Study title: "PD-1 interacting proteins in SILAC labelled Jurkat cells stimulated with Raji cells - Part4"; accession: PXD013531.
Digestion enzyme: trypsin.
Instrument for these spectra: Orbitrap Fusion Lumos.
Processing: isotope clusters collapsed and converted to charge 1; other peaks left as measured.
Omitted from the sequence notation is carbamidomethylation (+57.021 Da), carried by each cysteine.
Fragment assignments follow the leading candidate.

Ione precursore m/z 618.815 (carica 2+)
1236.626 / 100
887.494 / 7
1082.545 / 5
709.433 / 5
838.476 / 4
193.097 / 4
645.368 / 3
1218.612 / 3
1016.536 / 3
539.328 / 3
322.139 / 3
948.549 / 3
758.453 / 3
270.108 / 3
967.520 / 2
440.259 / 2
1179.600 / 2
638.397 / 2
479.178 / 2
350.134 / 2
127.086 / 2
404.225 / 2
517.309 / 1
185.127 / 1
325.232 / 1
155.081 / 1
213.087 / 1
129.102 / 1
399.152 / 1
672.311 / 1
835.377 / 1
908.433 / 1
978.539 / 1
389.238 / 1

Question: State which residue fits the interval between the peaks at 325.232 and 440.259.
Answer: The gap equals 115.027 and corresponds to aspartate (D), which has a residue mass of 115.027.

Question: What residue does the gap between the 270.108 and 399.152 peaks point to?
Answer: Gap of 129.044 observed, consistent with residue mass 129.043 for glutamate (E).

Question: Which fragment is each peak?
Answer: y3+ 325.232, y4+ 440.259, y5+ 539.328, y6+ 638.397, y7+ 709.433, y8+ 838.476, y9+ 967.520, y10+ 1082.545, y11+ 1179.600, b2+ 155.081, b3+ 270.108, b4+ 399.152, a2+ 127.086, parent+ 1236.626

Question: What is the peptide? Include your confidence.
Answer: GPDEEAVVDLGK[+8.0142]
Reliability: 0.99